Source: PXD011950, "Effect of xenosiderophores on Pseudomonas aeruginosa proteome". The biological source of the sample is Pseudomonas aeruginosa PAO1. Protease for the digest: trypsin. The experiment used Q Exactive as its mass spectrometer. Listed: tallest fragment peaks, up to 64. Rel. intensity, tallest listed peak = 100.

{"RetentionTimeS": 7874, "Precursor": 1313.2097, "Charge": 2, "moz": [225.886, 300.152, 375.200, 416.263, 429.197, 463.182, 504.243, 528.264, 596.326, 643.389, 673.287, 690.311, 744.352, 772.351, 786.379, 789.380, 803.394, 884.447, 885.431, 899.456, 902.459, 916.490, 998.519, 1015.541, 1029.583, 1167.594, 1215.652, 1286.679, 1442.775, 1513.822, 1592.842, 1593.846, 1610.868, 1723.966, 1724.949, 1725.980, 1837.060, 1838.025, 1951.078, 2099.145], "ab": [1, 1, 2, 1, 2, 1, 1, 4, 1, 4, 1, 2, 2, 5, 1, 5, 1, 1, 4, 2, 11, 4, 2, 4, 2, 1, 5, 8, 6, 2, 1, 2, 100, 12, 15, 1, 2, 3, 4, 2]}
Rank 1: VLDAEFNLLPAGVAGELC(cam)IGGLGLAR [99%]
Formula: C117H193N31O35S
Monoisotopic mass: 2624.3996 Da
Precursor mass error: +2.0 ppm
Intensity explained: 85%
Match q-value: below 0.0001
Protein's organism: Pseudomonas aeruginosa
Fragment matches: int(FNL) (375.200) | y4 (416.263) | int(LDAE) (429.197) | int(DAEF) (463.182) | int(EFNL) (504.243) | b5 (528.264) | y7 (643.389) | b7-NH3 (772.351) | b7 (789.380) | b8-H2O (884.447) | b8-NH3 (885.431) | b8 (902.459) | y9 (916.490) | b9-NH3 (998.519) | b9 (1015.541) | y10 (1029.583) | y12 (1215.652) | y13 (1286.679) | y15 (1442.775) | y16 (1513.822) | y17-H2O (1592.842) | y17-NH3 (1593.846) | y17 (1610.868) | y18 (1723.966) | y19 (1837.060) | y20 (1951.078)